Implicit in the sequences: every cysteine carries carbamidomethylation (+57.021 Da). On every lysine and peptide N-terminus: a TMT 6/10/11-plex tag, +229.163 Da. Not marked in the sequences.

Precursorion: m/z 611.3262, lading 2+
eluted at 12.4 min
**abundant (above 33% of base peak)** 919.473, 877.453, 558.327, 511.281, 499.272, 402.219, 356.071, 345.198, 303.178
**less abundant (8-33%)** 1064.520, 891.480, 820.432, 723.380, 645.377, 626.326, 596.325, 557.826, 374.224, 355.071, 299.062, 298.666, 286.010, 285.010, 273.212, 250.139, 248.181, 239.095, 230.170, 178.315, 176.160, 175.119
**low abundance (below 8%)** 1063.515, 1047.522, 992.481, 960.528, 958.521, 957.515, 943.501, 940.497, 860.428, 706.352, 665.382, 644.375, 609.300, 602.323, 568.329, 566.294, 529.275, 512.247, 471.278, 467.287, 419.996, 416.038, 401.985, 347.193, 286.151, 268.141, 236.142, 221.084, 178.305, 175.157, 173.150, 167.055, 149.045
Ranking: {"DGPPPPEQR": "firm, 99%"}
PTMs: only the fixed ones | Molecular formula: C50[13C]4H85N14[15N]O17 | Calculated monoisotopic mass: 1220.6352 Da | Share of listed intensity explained: 53% | Cleavages seen: 7 of 8 | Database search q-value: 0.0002 | Residues the ladder does not order: P6-E7
Interpreted peaks: {"y1": 175.119, "intact tag": 230.170, "y2-NH3": 286.151, "y2": 303.178, "b1": 345.198, "a2": 374.224, "b2": 402.219, "a3": 471.278, "b3": 499.272, "y4-NH3": 512.247, "y4": 529.275, "a4": 568.329, "b4": 596.325, "prec-H2O²⁺": 602.323, "y5-NH3": 609.300, "y5": 626.326, "y6-NH3": 706.352, "y6": 723.380, "y7": 820.432, "y8-NH3": 860.428, "y8": 877.453, "a7": 891.480, "b7": 919.473, "b8": 1047.522}

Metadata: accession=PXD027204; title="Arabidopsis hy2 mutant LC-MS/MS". Taxonomy: Arabidopsis thaliana. Experimental condition: strain: Col-4; material: seedlings; genotype: wild type; medium: half-strength Murashige and Skoog, 1% sucrose, agar; fraction: 5. Digested with trypsin. MS/MS on Orbitrap Fusion Lumos, fragmentation by HCD.